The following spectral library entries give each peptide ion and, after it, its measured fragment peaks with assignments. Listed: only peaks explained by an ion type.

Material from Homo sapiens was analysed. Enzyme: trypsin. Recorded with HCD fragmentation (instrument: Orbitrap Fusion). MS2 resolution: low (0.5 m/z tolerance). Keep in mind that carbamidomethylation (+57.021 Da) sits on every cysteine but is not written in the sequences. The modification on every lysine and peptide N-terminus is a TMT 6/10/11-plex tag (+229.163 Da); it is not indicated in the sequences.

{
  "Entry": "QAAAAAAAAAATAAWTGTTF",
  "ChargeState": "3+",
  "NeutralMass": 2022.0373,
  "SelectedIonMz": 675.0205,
  "mz_values": [159.09, 166.12, 267.15, 392.92, 428.41, 463.89, 499.38, 571.41, 572.40, 576.53, 642.55, 643.69, 713.44, 714.46, 749.48, 784.48, 855.56, 926.65, 1311.83],
  "intensity_values": [149, 190, 189, 1000, 749, 465, 320, 230, 114, 271, 497, 147, 449, 131, 95, 304, 215, 160, 99],
  "assignment": ["imm W", "y(1)", "y(2)", "b(7)^2", "b(8)^2", "b(9)^2", "b(10)^2", "b(4)", "b(4) 13C", "b(12)-H2O^2", "b(5)", "b(5) 13C", "b(6)", "b(6) 13C", "b(15)^2", "b(7)", "b(8)", "b(9)", "b(14)"]
}
Chance of being right: 99%

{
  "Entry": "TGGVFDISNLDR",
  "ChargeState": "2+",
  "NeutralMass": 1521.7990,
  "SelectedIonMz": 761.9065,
  "mz_values": [158.16, 175.17, 273.20, 303.29, 331.32, 386.27, 388.31, 445.30, 500.32, 516.40, 517.33, 544.36, 587.34, 604.32, 605.23, 691.42, 700.43, 717.48, 718.48, 753.07, 806.52, 807.47, 832.47, 919.63, 979.57, 988.62, 1006.64, 1120.65, 1135.70, 1192.72, 1348.79, 1349.76],
  "intensity_values": [108, 723, 128, 107, 191, 72, 81, 170, 83, 159, 68, 331, 71, 143, 70, 187, 68, 788, 102, 236, 1000, 127, 74, 165, 139, 67, 111, 144, 70, 281, 259, 79],
  "assignment": ["y(1)-NH3", "y(1)", "y(2)-NH3", "a(1)", "b(1)", "y(3)-NH3", "b(2)", "b(3)", "y(4)-NH3", "a(4)", "y(4)", "b(4)", "y(5)-NH3", "y(5)", "y(5) 13C", "b(5)", "y(6)-NH3", "y(6)", "y(6) 13C", "prec-H2O^2", "b(6)", "b(6) 13C", "y(7)", "b(7)", "y(8)", "b(8)-H2O", "b(8)", "b(9)", "y(10)", "y(11)", "b(11)", "b(11) 13C"]
}
Chance of being right: 99%